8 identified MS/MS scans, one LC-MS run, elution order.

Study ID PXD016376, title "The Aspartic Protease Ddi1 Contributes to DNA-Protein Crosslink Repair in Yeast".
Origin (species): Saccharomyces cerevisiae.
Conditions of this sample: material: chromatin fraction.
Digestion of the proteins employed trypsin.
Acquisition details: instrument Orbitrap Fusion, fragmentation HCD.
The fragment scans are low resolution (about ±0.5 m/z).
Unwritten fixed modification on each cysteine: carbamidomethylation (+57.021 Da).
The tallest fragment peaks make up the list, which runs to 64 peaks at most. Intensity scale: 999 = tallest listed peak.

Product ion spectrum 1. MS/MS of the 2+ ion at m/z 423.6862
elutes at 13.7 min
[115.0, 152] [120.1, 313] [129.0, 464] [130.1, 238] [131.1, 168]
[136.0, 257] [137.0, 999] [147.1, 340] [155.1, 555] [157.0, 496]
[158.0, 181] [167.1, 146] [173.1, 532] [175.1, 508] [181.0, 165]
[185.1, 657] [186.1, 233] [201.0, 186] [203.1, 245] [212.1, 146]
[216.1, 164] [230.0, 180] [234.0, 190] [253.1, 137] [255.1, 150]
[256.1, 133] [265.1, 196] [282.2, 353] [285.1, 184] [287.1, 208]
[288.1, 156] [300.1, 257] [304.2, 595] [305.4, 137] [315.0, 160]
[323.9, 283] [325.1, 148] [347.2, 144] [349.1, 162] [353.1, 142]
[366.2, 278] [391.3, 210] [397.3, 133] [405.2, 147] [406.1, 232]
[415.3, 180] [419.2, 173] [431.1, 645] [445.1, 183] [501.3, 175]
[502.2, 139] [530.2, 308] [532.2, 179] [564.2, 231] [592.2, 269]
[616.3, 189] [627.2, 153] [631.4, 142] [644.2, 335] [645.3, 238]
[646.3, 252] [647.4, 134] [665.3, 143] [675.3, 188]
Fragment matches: y1 (185.1); y3 (431.1); y4 (530.2); y5 (644.2); b2 (203.1); y1-H2O (167.1); a2 (175.1); y2 or b3-NH3 (300.1)
Candidate sequences:
#1 SDNVMDR(+10.01) (99%)
Stretches of unproven order: S1-D2, M5-D6

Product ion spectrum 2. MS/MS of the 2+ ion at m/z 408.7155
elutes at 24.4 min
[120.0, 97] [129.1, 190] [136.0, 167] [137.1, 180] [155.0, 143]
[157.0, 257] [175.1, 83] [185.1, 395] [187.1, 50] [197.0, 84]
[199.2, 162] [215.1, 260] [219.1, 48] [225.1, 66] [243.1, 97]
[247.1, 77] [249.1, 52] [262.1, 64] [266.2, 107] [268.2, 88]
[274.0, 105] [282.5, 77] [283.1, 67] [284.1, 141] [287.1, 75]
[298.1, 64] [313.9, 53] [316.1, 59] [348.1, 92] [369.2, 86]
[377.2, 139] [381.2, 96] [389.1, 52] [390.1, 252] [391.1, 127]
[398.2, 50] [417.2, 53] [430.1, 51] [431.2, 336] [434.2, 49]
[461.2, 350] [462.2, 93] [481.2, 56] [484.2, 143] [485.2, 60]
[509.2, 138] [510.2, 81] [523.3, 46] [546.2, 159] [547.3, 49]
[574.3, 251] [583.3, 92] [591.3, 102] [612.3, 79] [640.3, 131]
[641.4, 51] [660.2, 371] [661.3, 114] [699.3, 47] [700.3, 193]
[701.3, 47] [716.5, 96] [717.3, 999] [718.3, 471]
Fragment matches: y1 (185.1); y2 (284.1); y3 (431.2); y4 (546.2); y5 (660.2); y6 (717.3); b2 (157.0); y2-H2O (266.2); y6-H2O (699.3); b4-NH3 (369.2); a2 (129.1); a3 (243.1); immonium F (120.0); y4 M+1 (547.3); y5 M+1 (661.3); y6 M+1 (718.3)
Candidate sequences:
#1 VGNDFVR(+10.01) (99%)
Stretches of unproven order: none

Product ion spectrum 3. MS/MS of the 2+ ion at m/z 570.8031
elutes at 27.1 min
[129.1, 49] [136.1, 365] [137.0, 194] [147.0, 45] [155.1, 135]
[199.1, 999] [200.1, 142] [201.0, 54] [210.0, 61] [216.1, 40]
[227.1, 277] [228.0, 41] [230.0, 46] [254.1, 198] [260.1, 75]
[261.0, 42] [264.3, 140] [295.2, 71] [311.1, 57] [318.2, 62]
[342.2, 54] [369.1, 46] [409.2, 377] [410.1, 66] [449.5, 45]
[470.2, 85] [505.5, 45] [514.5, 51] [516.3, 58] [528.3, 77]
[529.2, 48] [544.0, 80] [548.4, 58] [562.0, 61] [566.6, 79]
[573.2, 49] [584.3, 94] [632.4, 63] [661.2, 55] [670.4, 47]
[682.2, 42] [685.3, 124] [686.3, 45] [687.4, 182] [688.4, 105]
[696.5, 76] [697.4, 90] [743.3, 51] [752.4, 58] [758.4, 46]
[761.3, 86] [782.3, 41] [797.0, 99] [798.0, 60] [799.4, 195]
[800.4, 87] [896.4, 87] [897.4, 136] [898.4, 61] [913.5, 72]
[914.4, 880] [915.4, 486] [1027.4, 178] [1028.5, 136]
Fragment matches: y1 (155.1); y2 (254.1); y3 (369.1); y4 (470.2); y5 (584.3); y6 (685.3); y7 (799.4); y8 (914.4); y9 (1027.4); b2 (227.1); b3 (342.2); y7-NH3 (782.3); y8-H2O (896.4); y8-NH3 (897.4); a2 (199.1); y6 M+1 (686.3); y7 M+1 (800.4); y8-NH3 M+1 (898.4); y8 M+1 (915.4); y9 M+1 (1028.5)
Candidate sequences:
#1 LLDNTNTDVK(+8.01) (99%)
Stretches of unproven order: none

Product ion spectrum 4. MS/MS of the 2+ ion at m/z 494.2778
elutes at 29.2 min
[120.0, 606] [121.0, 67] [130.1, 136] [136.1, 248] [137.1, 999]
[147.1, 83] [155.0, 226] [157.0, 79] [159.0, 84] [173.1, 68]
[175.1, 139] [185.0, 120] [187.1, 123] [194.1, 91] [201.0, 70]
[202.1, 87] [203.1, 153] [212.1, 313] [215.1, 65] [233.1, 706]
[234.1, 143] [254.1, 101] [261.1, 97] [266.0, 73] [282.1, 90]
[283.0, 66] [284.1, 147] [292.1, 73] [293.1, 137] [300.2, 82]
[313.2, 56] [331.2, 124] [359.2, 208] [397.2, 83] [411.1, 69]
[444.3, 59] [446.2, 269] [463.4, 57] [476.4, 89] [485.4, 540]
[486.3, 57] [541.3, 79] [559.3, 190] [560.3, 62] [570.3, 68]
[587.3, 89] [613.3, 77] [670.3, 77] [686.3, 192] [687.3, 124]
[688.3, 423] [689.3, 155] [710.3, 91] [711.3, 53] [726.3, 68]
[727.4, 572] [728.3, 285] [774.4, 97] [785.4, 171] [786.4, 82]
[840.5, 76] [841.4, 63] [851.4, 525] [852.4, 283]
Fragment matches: y1 (155.0); y2 (212.1); y3 (359.2); y4 (446.2); y5 (559.3); y6 (688.3); y7 (851.4); b2 (300.2); y1-H2O (137.1); y2-H2O (194.1); y5-H2O (541.3); y6-H2O (670.3); b2-H2O (282.1); b3-H2O (411.1); parent-H2O²⁺ (485.4); immonium F (120.0); immonium Y (136.1); y5 M+1 (560.3); y6 M+1 (689.3); y7 M+1 (852.4)
Candidate sequences:
#1 K(+8.01)YEISFGK(+8.01) (99%)
Stretches of unproven order: none

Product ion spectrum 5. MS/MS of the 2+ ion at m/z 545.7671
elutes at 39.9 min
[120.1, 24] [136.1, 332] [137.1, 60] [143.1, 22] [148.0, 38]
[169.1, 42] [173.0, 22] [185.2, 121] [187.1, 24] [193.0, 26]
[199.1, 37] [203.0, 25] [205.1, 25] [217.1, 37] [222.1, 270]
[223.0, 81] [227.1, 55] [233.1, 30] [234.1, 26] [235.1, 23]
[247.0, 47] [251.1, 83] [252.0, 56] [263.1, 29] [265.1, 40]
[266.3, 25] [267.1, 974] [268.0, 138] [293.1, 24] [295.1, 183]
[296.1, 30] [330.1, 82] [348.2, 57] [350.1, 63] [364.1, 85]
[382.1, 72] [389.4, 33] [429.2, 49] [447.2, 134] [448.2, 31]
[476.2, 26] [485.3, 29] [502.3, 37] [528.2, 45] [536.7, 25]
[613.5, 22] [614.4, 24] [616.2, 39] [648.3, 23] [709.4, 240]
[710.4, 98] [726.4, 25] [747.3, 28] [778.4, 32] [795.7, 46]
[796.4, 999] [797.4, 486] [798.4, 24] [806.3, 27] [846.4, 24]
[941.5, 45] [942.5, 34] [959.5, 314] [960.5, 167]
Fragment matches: y1 (185.2); y2 (348.2); y3 (447.2); y5 (709.4); y6 (796.4); y7 (959.5); b2 (295.1); b3 (382.1); y2-H2O (330.1); y3-H2O (429.2); y6-H2O (778.4); y7-H2O (941.5); b3-H2O (364.1); a2 (267.1); immonium Y (136.1); y3 M+1 (448.2); y5 M+1 (710.4); y6 M+1 (797.4); y7 M+1 (960.5)
Candidate sequences:
#1 MYSYVVYR(+10.01) (99%)
Stretches of unproven order: Y4-V5

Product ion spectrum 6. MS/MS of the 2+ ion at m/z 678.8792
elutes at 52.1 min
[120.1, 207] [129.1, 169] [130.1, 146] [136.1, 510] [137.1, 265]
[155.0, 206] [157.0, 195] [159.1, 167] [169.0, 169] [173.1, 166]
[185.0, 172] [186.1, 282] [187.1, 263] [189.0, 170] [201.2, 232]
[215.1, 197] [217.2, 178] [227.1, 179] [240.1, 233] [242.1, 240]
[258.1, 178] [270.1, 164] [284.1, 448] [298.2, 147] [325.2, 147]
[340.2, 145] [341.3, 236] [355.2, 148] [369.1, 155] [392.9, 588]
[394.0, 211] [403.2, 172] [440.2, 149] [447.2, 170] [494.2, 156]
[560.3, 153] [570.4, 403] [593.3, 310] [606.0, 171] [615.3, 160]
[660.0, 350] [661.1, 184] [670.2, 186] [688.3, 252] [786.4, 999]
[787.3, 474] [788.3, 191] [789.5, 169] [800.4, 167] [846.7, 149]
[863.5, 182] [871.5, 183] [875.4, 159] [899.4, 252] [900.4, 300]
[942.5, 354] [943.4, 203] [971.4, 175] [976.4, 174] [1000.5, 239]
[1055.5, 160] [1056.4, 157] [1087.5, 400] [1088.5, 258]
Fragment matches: y1 (185.0); y2 (242.1); y5 (615.3); y7 (800.4); y8 (871.5); y9 (942.5); y10 (1055.5); b2 (189.0); b3-H2O (284.1); immonium Y (136.1); y9 M+1 (943.4)
Candidate sequences:
#1 TSILAAANPLYGR(+10.01) (90%)
Stretches of unproven order: T1-S2, A7-N8, P9-Y11

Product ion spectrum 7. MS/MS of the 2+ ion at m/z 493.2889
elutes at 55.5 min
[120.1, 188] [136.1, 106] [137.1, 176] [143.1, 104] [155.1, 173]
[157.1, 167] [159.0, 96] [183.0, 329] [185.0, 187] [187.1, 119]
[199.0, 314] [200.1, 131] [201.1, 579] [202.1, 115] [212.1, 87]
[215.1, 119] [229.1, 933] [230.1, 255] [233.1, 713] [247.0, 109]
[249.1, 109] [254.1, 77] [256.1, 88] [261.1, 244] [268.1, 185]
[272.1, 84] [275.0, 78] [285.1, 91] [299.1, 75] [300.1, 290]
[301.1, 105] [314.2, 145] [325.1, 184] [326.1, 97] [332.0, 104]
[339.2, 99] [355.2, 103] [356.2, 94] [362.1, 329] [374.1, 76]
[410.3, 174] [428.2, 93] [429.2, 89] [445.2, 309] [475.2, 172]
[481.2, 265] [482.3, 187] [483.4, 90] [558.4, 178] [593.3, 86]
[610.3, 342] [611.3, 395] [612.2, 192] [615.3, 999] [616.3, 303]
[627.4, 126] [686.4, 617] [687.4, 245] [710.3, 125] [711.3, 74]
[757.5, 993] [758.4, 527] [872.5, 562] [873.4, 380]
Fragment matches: y1 (185.0); y2 (332.0); y3 (445.2); y4 (558.4); y5 (615.3); y6 (686.4); y7 (757.5); y8 (872.5); b2 (229.1); b3 (300.1); b5 (428.2); y2-H2O (314.2); a2 (201.1); a3 (272.1); immonium F (120.1); y5 M+1 (616.3); y6 M+1 (687.4); y7 M+1 (758.4); y8 M+1 (873.4)
Candidate sequences:
#1 LDAAGILFR(+10.01) (99%)
Stretches of unproven order: none

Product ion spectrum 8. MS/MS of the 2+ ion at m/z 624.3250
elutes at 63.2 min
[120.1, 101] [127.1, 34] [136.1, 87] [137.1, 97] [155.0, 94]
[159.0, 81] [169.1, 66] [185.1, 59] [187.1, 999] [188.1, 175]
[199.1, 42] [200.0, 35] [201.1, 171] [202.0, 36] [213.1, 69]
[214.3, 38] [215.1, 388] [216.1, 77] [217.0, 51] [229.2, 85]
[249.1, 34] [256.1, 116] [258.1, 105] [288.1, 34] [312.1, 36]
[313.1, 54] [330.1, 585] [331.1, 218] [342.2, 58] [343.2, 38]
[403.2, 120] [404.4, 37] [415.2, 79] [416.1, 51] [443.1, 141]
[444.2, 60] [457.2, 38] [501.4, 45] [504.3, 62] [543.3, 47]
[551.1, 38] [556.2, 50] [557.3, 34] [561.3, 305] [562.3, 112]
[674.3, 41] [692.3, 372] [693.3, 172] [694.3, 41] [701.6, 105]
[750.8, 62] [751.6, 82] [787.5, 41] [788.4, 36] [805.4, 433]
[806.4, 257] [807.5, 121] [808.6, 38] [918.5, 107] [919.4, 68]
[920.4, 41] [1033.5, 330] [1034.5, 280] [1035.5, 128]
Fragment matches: y1 (155.0); y2 (256.1); y3 (403.2); y4 (504.3); y5 (561.3); y6 (692.3); y7 (805.4); y8 (918.5); y9 (1033.5); b2 (215.1); b3 (330.1); b4 (443.1); b5 (556.2); y1-H2O (137.1); y5-H2O (543.3); y6-H2O (674.3); y7-H2O (787.5); b3-H2O (312.1); b3-NH3 (313.1); a2 (187.1); a4 (415.2); immonium F (120.1); y3 M+1 (404.4); y5 M+1 (562.3); y6 M+1 (693.3); y7 M+1 (806.4); y8 M+1 (919.4)
Candidate sequences:
#1 DVDILMGTFTK(+8.01) (99%)
Stretches of unproven order: D1-V2